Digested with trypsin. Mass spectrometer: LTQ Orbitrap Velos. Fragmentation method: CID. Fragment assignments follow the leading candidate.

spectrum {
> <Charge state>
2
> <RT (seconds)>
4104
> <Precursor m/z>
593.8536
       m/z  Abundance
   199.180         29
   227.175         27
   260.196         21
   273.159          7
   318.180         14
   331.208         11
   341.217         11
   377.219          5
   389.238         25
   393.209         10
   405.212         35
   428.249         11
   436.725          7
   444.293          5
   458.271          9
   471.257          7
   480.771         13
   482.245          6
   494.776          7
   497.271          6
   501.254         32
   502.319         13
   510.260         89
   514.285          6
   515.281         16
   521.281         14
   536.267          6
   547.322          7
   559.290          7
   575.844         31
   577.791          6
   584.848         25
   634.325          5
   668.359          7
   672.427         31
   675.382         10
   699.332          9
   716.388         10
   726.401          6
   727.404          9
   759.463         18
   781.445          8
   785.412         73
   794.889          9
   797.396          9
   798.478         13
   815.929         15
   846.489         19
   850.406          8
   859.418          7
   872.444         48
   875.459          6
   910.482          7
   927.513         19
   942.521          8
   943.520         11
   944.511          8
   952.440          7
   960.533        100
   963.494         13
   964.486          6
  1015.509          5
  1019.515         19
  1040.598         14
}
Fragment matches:
260.20,y2 +IK
389.24,y3 +E
502.32,y4 +L
672.43,y6 +GL
759.46,y7 +S
846.49,y8 +S
960.53,y9 +N
480.77,y9^2+
227.18,b2 +LL
341.22,b3 +N
428.25,b4 +S
515.28,b5 +S
927.51,b9
1040.60,b10 +I
942.52,y9-H2O
497.27,b5-H2O
668.36,b7-NH3
781.45,b8-NH3
910.48,b9-NH3
199.18,a2
584.85,prec-H2O^2+
Best candidate: LLNSSGLLEIK
ID confidence: high
Mods: none
Elemental formula: C53H95N13O17
Theoretical neutral mass: 1185.6969 Da
Precursor mass error: -3.6 ppm
Bond coverage: 8 of 10
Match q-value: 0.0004
Measured neutral mass: 1185.693 Da
Order not shown by the fragments: G6-L7